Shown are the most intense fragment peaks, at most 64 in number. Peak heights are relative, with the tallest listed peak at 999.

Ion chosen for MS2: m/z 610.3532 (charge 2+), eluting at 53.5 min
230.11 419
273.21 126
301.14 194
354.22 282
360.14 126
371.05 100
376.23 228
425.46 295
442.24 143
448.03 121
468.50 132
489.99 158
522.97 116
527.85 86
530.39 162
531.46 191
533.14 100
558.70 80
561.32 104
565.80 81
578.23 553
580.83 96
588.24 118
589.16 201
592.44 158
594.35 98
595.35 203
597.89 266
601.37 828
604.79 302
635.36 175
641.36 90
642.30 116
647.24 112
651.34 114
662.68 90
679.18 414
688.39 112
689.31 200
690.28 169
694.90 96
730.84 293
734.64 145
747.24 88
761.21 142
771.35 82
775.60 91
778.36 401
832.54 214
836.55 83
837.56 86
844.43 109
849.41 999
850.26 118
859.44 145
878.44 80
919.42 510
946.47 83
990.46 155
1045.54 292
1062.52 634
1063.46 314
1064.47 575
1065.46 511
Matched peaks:
371.05 y3 +PVR
442.24 y4 +A
688.39 y6 +FV
832.54 y8 +GS
919.42 y9 +S
301.14 b1 +(tmt)-A
679.18 b5
778.36 b6 +V
849.41 b7 +A
946.47 b8 +P
1045.54 b9 +V
273.21 a1
360.14 a2
651.34 a5
601.37 parent-H2O²⁺
850.26 b7 iso1
Rank 1: (tmt)-ASGSFVAPVR
Assignment confidence: secure, 99%
Formula: C52[13C]4H91N14[15N]O15; Bond coverage: 8 of 9; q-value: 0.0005; Protein: Cerebellin-3 (CBLN3, Q6UW01); Organism: Homo sapiens; Observed mass: 1218.692 Da; Order not shown by the fragments: G3-S4

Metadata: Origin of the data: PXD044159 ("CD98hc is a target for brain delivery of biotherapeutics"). Derived from Homo sapiens. The protease used was trypsin. MS2 spectra: CID, acquired on Orbitrap Fusion. Expect fragment mass errors of up to 0.5 m/z.